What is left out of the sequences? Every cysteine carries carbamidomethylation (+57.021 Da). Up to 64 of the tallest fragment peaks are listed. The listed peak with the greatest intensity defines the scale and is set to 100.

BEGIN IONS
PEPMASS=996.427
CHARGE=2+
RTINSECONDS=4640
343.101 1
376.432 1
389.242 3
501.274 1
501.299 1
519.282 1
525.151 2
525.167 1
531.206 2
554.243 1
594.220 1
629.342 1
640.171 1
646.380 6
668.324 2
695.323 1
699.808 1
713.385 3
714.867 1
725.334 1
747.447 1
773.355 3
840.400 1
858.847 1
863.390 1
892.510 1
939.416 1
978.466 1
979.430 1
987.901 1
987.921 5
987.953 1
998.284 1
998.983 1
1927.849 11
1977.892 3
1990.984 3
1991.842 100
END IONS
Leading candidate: DSEDFDM[+15.9949]DEFVKELEK [0.90]
Modified residues: oxidation on M7; Formula: C85H126N18O35S; Matched intensity: 70%; Backbone bonds with an ion: 5 of 15; Protein's organism: Schizosaccharomyces pombe; Observed mass: 1990.839 Da; Order not shown by the fragments: D1-D4, F5-E9, F10-V11, K12-E13, E15-K16
Explained peaks: prec 1991.842; y5 646.380; prec-NH3++ 987.921; y12++ 773.355; y3 389.242; y7 892.510; y5-NH3 629.342; b14++ 858.847

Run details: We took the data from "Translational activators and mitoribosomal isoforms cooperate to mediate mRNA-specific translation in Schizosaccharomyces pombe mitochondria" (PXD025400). The sample under study is from Schizosaccharomyces pombe 927. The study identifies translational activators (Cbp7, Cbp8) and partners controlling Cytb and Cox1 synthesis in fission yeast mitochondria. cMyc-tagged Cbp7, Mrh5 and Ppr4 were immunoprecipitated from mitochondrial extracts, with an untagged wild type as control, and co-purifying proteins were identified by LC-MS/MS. Experimental condition: material: mitochondria; extract: anti-cMyc immunoprecipitate. Proteins were proteolysed with trypsin. Note that the instrument was timsTOF Pro.